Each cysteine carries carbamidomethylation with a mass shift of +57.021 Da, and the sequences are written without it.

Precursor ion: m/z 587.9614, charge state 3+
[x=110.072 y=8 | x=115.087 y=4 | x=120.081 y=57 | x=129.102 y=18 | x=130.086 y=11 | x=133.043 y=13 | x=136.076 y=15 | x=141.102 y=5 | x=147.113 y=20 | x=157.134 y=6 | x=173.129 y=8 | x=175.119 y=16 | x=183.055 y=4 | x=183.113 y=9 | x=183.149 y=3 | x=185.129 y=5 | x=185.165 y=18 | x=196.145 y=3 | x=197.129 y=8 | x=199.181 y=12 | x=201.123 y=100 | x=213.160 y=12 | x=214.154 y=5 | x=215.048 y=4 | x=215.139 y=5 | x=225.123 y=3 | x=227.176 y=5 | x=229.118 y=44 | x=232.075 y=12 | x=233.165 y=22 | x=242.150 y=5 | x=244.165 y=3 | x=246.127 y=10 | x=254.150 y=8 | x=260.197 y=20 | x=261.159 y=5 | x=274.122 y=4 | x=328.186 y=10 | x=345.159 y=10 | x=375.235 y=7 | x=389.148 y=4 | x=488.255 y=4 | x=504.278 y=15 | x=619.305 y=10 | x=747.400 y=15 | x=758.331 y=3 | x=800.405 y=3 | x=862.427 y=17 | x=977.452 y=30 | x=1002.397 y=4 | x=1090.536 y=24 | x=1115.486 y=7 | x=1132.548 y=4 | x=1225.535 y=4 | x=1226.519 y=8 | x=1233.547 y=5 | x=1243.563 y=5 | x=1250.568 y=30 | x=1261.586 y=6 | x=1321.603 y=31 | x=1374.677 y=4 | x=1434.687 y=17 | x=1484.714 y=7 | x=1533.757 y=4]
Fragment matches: y1 at 175.119, y3 at 375.235, y4 at 504.278, y5 at 619.305, y6 at 747.400, y7 at 862.427, y8 at 977.452, y9 at 1090.536, y10 at 1250.568, y11 at 1321.603, y12 at 1434.687, y13 at 1533.757, b2 at 229.118, b3 at 328.186, y10-NH3 at 1233.547, a2 at 201.123, internal-LA-CO at 157.134, internal-LA at 185.129, internal-LV-CO at 185.165, internal-LV at 213.160, internal-AC at 232.075, internal-CL-CO at 246.127, internal-CL at 274.122, internal-LAC at 345.159, internal-CLD at 389.148, C(cam) immonium at 133.043
Rank 1: DLVLACLDDKDESIR 0.99
Modified residues: only the fixed ones
Formula: C73H124N20O28S
Calculated mass: 1760.8615 Da
Precursor error: +0.5 ppm
Explained intensity: 59%
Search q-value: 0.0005
Neutral mass: 1760.862 Da
Stretches of unproven order: D1-L2, S13-I14

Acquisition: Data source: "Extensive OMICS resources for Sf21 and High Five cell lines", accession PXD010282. The study covers Spodoptera frugiperda and Trichoplusia ni. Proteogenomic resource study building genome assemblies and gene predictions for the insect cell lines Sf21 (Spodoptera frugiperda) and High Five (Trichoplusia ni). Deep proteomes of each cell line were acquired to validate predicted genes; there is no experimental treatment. Recorded for this sample: strain: Sf21; material: cells; extract: tryptic peptides, high pH reversed-phase prefractionated; method: MaxQuant Andromeda peak list, HCD FTMS. enzyme=trypsin. Fragment peaks have been charge-reduced to 1+ wherever their charge could be determined.